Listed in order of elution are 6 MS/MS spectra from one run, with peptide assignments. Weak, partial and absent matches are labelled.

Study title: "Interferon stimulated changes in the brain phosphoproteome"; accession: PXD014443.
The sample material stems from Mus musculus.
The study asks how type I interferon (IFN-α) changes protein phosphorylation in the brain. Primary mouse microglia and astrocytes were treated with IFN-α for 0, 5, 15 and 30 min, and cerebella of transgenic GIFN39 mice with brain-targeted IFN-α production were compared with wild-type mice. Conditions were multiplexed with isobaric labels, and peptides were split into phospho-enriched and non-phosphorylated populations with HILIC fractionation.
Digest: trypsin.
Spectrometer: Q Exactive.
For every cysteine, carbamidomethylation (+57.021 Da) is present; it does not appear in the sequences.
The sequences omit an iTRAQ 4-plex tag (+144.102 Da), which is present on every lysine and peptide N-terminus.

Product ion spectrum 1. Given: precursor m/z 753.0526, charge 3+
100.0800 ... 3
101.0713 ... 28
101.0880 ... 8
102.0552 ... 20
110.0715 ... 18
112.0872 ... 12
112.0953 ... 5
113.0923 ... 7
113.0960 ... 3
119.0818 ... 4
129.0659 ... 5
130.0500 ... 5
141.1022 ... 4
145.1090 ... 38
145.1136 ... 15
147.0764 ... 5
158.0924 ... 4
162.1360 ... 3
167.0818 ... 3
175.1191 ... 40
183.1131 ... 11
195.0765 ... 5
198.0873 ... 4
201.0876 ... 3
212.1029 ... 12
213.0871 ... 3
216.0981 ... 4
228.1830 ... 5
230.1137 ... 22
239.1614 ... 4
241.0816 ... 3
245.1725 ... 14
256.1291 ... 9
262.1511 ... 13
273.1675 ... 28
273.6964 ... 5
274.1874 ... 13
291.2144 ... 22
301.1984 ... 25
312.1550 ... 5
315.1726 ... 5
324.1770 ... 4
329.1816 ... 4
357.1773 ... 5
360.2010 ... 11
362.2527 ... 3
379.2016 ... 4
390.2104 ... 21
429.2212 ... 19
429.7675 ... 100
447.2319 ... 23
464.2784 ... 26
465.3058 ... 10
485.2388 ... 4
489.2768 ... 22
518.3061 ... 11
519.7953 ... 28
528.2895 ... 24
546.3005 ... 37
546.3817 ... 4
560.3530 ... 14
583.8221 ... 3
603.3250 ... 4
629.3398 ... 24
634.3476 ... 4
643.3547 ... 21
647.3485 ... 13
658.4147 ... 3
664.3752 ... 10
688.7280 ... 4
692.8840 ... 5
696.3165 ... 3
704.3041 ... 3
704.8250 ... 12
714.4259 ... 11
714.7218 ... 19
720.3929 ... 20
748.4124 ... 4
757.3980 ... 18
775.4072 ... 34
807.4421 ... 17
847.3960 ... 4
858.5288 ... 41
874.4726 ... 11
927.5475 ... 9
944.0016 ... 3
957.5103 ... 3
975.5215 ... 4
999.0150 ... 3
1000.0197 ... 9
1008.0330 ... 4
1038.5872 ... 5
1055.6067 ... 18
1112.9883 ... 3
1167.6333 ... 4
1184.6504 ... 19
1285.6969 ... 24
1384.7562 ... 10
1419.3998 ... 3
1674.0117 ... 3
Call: QSSVTQVTEQS(+79.97)PKVQSR
Match probability: 99%
Chemical formula: C85[13C]6H158N27[15N]2O35P | Bond coverage: 13 of 16
Identified fragments:
mz,ion
101.07,imm(Q)
102.06,imm(E)
112.09,imm(R-17)
145.11,tag ion
158.09,y(1)-17
175.12,y(1)
198.09,int(QS-18)
212.10,int(TQ-18)
216.10,int(QS)
230.11,int(TQ)
245.17,a(1)
262.15,y(2)
273.17,b(1)
329.18,int(VTQ)
360.20,b(2)
390.21,y(3)
429.22,b(3)-18
429.77,y(6)(2+)
447.23,b(3)
464.28,y(7)-98(2+)
489.28,y(4)
518.31,a(4)
528.29,b(4)-18
546.30,b(4)
629.34,b(5)-18
643.35,y(10)-98(2+)
647.35,b(5)
692.88,y(11)-98(2+)
720.39,prec-98(3+)
757.40,b(6)-18
775.41,b(6)
807.44,y(13)-98(2+)
858.53,y(6)
874.47,b(7)
927.55,y(7)-98
944.00,y(16)-98(2+)
957.51,b(8)-18
975.52,b(8)
1055.61,y(8)-98
1184.65,y(9)-98
1285.70,y(10)-98
1384.76,y(11)-98

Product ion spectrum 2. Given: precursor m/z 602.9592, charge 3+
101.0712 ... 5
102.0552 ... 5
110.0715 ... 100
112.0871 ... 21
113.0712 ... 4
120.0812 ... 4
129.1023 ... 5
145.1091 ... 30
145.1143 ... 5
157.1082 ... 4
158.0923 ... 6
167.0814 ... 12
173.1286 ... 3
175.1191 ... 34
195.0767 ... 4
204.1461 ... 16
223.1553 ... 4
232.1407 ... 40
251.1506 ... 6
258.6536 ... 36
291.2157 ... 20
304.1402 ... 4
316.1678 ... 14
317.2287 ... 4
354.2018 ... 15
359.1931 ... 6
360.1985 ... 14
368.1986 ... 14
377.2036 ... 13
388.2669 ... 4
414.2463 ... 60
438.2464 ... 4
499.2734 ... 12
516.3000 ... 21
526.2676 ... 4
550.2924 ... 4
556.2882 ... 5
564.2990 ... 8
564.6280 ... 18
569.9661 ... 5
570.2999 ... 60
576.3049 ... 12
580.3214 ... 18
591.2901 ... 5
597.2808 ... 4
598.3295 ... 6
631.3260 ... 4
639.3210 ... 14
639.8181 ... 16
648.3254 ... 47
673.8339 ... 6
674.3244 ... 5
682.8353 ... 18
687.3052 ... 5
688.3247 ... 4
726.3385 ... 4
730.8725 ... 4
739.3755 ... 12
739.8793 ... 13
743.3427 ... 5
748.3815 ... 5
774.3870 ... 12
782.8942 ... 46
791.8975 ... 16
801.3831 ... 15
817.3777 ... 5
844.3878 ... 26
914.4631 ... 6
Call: SLS(+79.97)PSHLTEDRQGR
Match probability: 85%
Could also be: S(+79.97)LSPSHLTEDRQGR, probability 10%
These differ only in where the modification sits.
Chemical formula: C68[13C]3H120N24[15N]O28P | Bond coverage: 7 of 13 | Protein's organism: Mus musculus
Identified fragments (best match):
mz,ion
101.07,imm(Q)
102.06,imm(E)
110.07,imm(H)
112.09,imm(R-17)
145.11,tag ion
157.11,y(1)-18
158.09,y(1)-17
175.12,y(1)
204.15,a(1)
223.16,int(HL-28)
232.14,b(1)
251.15,int(HL)
258.65,y(4)(2+)
316.17,y(5)(2+)
317.23,a(2)
360.20,y(3)
368.20,b(6)-98(2+)
414.25,b(3)-98
499.27,y(4)-17
516.30,y(4)
556.29,y(9)(2+)
570.30,prec-98(3+)
591.29,y(10)-17(2+)
597.28,prec-17(3+)
598.33,b(5)-98
631.33,y(5)
639.32,y(11)-18(2+)
639.82,y(11)-17(2+)
648.33,y(11)(2+)
682.84,y(12)-98(2+)
739.38,b(12)-98(2+)
739.88,b(12)-98(2+)+i
743.34,y(6)-17
844.39,y(7)-17

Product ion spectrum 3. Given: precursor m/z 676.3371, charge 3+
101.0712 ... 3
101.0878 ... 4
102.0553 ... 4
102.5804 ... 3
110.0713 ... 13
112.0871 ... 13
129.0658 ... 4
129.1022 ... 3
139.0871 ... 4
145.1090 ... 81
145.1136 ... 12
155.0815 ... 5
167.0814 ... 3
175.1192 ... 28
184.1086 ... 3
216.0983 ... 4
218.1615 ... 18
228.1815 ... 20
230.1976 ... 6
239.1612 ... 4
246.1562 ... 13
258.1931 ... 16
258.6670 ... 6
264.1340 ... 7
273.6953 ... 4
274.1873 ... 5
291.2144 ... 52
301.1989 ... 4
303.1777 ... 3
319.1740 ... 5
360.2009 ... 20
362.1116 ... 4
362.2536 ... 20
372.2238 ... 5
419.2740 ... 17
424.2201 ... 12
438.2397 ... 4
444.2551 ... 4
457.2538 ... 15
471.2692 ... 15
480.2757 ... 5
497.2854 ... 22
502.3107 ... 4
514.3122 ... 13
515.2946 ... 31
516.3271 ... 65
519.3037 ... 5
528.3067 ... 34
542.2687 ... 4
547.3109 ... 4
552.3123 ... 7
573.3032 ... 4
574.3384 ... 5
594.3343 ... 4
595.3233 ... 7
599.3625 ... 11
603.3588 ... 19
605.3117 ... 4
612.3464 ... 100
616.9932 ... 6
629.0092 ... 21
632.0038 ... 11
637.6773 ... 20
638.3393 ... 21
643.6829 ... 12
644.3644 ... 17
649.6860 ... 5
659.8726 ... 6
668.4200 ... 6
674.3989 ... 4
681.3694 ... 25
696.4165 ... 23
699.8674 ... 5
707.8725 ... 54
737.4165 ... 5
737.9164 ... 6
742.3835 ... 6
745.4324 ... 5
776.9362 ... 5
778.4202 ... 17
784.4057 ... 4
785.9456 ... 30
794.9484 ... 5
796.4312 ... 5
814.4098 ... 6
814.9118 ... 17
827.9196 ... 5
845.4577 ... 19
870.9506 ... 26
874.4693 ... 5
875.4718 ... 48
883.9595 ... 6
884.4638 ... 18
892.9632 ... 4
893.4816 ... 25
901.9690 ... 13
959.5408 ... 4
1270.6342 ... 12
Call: LSTS(+79.97)PATRDEAASPGAK
Match probability: 95%
Chemical formula: C76[13C]6H140N23[15N]2O32P | Bond coverage: 11 of 16 | Protein's organism: Mus musculus
Identified fragments:
mz,ion
102.06,imm(E)
112.09,imm(R-17)
145.11,tag ion
230.20,a(1)
258.19,b(1)
258.67,y(4)(2+)
274.19,y(1)-17
291.21,y(1)
362.25,y(2)
419.27,y(3)
515.29,b(4)-98
516.33,y(4)
573.30,y(10)(2+)
603.36,y(5)
612.35,b(5)-98
643.68,prec-98(3+)
674.40,y(6)
707.87,y(13)(2+)
742.38,y(14)-98(2+)
745.43,y(7)
874.47,y(8)

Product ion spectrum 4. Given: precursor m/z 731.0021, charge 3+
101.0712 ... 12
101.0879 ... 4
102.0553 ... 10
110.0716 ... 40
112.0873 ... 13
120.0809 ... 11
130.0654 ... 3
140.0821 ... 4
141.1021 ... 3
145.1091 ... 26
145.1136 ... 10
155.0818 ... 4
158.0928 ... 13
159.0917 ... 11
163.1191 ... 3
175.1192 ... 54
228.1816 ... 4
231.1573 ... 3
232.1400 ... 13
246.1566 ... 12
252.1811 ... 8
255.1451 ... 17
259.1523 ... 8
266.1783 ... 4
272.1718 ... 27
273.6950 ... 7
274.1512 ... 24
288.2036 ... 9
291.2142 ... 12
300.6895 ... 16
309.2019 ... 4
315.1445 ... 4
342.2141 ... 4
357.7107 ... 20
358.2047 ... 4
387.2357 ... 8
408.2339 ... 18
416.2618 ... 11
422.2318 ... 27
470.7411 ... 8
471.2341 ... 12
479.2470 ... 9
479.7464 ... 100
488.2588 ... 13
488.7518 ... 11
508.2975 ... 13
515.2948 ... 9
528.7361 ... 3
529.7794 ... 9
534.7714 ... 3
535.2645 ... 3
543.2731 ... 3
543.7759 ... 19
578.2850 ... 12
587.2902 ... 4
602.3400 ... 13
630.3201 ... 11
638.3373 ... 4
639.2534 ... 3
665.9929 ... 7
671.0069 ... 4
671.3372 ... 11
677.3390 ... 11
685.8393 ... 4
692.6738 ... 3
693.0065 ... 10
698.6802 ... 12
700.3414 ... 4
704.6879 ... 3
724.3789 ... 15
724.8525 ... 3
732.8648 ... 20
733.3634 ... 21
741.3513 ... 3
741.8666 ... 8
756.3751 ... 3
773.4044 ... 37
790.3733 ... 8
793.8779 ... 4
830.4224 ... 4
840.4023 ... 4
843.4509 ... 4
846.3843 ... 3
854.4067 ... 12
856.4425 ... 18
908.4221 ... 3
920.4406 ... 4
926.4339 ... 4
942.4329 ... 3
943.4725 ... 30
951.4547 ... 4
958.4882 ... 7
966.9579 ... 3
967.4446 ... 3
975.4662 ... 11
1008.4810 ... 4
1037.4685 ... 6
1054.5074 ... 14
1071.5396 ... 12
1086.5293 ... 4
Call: NKS(+79.97)NEDQSM(+15.99)GNWQIR
Match probability: 99%
Chemical formula: C81[13C]6H140N27[15N]2O33PS | Bond coverage: 9 of 14 | Protein's organism: Mus musculus
Identified fragments:
mz,ion
101.07,imm(Q)
102.06,imm(E)
112.09,imm(R-17)
145.11,tag ion
158.09,y(1)-17
159.09,imm(W)
175.12,y(1)
231.16,a(1)
259.15,b(1)
266.18,b(2)(2+)
288.20,y(2)
300.69,b(3)-98(2+)
357.71,b(4)-98(2+)
416.26,y(3)
422.23,b(5)-98(2+)
479.75,b(6)-98(2+)
528.74,b(6)(2+)
543.78,b(7)-98(2+)
587.29,b(8)-98(2+)
602.34,y(4)
756.38,y(6)-17
773.40,y(6)
843.45,b(5)-98
856.44,y(7)-64
920.44,y(7)
943.47,y(8)-64
958.49,b(6)-98
1071.54,y(9)-64

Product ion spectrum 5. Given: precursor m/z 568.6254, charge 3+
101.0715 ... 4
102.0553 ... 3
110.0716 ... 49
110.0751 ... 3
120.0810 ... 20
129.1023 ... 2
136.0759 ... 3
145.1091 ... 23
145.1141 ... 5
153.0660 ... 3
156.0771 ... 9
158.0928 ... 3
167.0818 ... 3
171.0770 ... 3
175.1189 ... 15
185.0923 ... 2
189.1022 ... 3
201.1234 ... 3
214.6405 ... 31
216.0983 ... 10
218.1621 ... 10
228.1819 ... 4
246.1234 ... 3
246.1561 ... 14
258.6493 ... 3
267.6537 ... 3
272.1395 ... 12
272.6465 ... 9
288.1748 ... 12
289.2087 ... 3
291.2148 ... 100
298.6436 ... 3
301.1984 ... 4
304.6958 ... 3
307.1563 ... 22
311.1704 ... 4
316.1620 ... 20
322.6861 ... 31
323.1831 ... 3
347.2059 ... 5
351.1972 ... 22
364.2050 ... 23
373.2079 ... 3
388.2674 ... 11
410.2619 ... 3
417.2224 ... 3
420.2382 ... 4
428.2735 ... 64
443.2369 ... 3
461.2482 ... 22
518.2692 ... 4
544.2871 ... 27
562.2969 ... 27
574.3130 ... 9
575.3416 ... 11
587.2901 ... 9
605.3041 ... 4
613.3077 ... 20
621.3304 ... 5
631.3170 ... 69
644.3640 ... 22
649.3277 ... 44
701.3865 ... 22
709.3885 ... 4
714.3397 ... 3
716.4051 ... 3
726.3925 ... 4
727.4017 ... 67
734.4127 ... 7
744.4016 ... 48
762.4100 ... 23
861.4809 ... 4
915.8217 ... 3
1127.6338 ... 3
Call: TTNTSLVTS(+79.97)FHK
Match probability: 98%
Chemical formula: C66[13C]6H119N18[15N]2O25P | Bond coverage: 10 of 11 | Protein's organism: Mus musculus
Identified fragments:
mz,ion
110.07,imm(H)
120.08,imm(F)
145.11,tag ion
201.12,int(SL)
214.64,y(2)(2+)
216.10,int(TN)
218.16,a(1)
246.16,b(1)
288.17,y(3)(2+)
291.21,y(1)
322.69,y(4)-98(2+)
347.21,b(2)
373.21,y(5)-98(2+)
410.26,y(2)-18
428.27,y(2)
443.24,b(3)-18
461.25,b(3)
544.29,b(4)-18
562.30,b(4)
575.34,y(3)
613.31,y(9)-18(2+)
621.33,a(5)
631.32,b(5)-18
644.36,y(4)-98
649.33,b(5)
734.41,a(6)
744.40,b(6)-18
762.41,b(6)
861.48,b(7)

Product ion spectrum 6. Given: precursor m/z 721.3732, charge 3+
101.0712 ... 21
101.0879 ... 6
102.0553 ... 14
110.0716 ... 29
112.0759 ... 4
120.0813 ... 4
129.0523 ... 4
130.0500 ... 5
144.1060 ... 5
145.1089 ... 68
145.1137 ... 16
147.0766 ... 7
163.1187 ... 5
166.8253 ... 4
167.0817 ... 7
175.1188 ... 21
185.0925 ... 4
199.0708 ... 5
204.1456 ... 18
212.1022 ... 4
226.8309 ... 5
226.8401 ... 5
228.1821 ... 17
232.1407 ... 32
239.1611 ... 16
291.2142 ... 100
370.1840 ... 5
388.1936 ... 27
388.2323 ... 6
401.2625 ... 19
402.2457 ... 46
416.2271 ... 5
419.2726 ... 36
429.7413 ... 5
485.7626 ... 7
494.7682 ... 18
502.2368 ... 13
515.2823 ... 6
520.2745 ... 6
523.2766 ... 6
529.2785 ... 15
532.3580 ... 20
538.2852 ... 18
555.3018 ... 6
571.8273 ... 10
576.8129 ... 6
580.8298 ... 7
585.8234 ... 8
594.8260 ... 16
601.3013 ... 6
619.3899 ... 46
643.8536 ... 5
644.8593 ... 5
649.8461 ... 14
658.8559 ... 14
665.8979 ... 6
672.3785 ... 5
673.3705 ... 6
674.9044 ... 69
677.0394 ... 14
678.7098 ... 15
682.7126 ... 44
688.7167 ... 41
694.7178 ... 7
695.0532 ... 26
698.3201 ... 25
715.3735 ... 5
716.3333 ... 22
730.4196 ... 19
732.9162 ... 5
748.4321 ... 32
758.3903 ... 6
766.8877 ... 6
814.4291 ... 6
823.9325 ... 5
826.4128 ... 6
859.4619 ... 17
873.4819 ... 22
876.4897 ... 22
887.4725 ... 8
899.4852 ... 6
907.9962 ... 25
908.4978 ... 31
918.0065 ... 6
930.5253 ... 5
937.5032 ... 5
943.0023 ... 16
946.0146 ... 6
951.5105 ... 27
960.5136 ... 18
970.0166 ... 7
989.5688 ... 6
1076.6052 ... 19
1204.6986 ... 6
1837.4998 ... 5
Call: SSS(+79.97)NVDKSLQESLQK
Match probability: 80%
Could also be: SS(+79.97)SNVDKSLQESLQK, probability 15%
These differ only in where the modification sits.
Protein's organism: Mus musculus
Identified fragments (best match):
mz,ion
101.07,imm(Q)
102.06,imm(E)
145.11,tag ion
204.15,a(1)
232.14,b(1)
291.21,y(1)
388.19,b(3)-98
388.23,int(DK)
401.26,y(2)-18
402.25,y(2)-17
419.27,y(2)
429.74,y(6)-18(2+)
494.77,b(7)-98(2+)
502.24,b(4)-98
532.36,y(3)
538.29,b(8)-98(2+)
594.83,b(9)-98(2+)
601.30,b(5)-98
619.39,y(4)
658.86,b(10)-98(2+)
665.90,y(9)-18(2+)
674.90,y(9)(2+)
688.72,prec-98(3+)
715.37,prec-18(3+)
716.33,b(6)-98
730.42,y(5)-18
748.43,y(5)
766.89,b(12)-98(2+)
859.46,y(6)-17
873.48,y(13)-98(2+)
876.49,y(6)
989.57,y(7)
1076.61,y(8)